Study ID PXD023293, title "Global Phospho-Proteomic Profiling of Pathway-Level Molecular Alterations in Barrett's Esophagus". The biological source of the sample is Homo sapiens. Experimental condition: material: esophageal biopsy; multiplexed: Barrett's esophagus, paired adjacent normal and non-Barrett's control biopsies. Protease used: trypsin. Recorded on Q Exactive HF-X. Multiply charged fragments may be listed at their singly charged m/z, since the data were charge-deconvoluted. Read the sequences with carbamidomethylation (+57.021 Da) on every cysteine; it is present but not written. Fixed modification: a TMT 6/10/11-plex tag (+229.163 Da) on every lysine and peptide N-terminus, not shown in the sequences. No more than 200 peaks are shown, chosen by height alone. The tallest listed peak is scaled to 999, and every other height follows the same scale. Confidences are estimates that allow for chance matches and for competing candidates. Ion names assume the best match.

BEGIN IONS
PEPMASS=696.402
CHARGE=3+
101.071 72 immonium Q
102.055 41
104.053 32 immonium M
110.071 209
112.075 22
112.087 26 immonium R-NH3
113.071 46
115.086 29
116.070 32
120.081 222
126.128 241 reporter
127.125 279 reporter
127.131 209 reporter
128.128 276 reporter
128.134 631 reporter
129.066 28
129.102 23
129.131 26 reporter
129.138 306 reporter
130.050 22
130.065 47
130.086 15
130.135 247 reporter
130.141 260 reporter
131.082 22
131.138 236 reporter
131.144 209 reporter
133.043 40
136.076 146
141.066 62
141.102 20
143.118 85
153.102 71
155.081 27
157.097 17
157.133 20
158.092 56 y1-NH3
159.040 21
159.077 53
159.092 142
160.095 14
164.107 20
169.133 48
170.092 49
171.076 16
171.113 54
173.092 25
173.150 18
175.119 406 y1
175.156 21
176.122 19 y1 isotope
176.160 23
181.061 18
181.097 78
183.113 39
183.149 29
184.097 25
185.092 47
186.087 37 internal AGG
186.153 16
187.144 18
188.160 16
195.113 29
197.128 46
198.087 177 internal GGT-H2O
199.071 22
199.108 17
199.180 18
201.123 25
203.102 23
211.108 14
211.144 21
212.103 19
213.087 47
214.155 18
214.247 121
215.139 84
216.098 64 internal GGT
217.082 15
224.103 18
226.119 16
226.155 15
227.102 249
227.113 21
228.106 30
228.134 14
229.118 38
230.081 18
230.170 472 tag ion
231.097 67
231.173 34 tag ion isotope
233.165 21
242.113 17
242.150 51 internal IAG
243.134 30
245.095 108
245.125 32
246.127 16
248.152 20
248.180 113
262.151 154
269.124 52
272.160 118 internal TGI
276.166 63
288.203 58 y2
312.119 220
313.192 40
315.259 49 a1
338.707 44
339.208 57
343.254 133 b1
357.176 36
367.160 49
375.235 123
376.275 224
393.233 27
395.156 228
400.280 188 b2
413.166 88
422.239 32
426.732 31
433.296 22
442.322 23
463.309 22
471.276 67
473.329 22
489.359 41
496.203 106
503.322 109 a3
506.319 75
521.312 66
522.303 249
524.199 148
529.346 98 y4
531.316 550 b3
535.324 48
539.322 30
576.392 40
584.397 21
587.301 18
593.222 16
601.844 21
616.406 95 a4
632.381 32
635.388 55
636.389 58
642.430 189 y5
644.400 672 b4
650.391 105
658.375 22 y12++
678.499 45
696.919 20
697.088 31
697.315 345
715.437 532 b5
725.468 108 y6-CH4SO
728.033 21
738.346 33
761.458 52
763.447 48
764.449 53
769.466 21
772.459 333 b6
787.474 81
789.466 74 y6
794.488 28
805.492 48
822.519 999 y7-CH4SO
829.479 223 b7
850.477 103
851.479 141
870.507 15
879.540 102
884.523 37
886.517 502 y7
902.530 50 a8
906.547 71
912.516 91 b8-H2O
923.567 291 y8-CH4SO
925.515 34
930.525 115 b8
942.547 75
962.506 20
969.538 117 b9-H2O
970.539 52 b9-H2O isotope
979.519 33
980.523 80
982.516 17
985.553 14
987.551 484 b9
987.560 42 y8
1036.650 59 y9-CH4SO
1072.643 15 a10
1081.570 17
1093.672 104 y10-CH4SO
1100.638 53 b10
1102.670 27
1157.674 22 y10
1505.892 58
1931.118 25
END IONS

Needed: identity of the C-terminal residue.
R = arginine.

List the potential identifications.
* LGMIAGGTGITPM[+15.9949]LQLIR | very high

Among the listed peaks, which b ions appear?
b1, b2, b3, b4, b5, b6, b7, b8, b9 and b10.